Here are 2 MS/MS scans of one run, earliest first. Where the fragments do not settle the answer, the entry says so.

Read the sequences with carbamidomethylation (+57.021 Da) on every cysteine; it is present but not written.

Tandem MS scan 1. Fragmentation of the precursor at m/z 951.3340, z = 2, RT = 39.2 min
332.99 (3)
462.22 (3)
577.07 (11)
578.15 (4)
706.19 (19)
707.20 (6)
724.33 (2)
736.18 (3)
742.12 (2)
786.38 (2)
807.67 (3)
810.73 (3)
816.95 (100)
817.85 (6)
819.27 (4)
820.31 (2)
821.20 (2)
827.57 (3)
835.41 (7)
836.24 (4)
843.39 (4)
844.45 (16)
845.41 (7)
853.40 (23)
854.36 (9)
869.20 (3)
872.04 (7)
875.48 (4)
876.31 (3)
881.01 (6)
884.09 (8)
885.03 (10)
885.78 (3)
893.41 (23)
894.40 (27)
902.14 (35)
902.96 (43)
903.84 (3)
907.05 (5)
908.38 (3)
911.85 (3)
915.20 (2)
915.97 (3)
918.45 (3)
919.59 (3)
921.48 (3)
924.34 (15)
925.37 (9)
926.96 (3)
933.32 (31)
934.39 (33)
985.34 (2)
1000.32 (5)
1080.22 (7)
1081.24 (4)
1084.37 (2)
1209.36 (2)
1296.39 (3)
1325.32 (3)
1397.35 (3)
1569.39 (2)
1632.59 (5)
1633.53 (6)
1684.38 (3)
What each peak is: 332.99 y3, 462.22 y4, 577.07 y5, 706.19 y6, 819.27 y7, 1000.32 y8, 742.12 y12++, 843.39 y14++, 1325.32 b11, 1569.39 b13, 1684.38 b14, 1084.37 y9-NH3, 884.09 b8-H2O, 885.03 b8-NH3, 985.34 b9-H3PO4, 578.15 y5 isotope, 707.20 y6 isotope, 820.31 y7 isotope
Peptide candidates:
#1 ESSDS(ph)TNTT(ph)IEDEDAK [speculative]
#2 ESS(ph)DSTNTT(ph)IEDEDAK [speculative]
#3 ESSDST(ph)NTT(ph)IEDEDAK [speculative]
#4 ES(ph)SDSTNTT(ph)IEDEDAK [speculative]
Observed mass: 1900.653 Da

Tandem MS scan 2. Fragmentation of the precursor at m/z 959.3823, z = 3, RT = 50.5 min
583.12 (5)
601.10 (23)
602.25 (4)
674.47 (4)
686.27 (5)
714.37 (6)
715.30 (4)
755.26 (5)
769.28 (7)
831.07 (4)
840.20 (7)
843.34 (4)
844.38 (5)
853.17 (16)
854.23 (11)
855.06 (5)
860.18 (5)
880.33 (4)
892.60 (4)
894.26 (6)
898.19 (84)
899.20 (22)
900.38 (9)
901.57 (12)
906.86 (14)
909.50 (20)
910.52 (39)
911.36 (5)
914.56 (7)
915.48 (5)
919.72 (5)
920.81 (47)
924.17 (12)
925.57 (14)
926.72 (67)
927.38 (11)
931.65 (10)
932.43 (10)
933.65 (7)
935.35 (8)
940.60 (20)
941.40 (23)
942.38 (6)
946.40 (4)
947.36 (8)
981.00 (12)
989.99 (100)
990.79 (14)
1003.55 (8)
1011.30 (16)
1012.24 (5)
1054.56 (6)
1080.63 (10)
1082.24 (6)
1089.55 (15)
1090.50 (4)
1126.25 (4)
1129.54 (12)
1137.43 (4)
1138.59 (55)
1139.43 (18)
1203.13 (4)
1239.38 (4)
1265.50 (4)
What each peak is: 686.27 y6, 844.38 y8, 941.40 y19++, 989.99 y20++, 1138.59 y23++, 1203.13 y24++, 601.10 b6, 769.28 b8, 909.50 b18++, 755.26 y7-H2O, 892.60 y19-H3PO4++, 932.43 y19-H2O++, 981.00 y20-H2O++, 1129.54 y23-H2O++, 880.33 b9-H2O, 1003.55 b22-H3PO4++, 898.19 y18++ or b9, 926.72 precursor-H3PO4+++, 602.25 b6 isotope
Peptide candidates:
#1 EAAEAEPAEPSS(ph)PAAEAEGASASSTSS(ph)PK [speculative]
#2 EAAEAEPAEPSSPAAEAEGASAS(ph)STSS(ph)PK [speculative]
#3 EAAEAEPAEPSSPAAEAEGASASS(ph)TSS(ph)PK [speculative]
#4 EAAEAEPAEPSS(ph)PAAEAEGASASSTS(ph)SPK [speculative]
Observed mass: 2875.125 Da

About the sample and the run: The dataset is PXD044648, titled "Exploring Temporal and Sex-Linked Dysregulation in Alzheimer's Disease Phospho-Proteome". The sample was sourced from Mus musculus. Recorded for this sample: material: hippocampus; time: 9 months of age; extract: TiO2-enriched phosphopeptides. For digestion, trypsin was used. Measured on LTQ Orbitrap Elite (CID). Fragment tolerance: 0.5 m/z.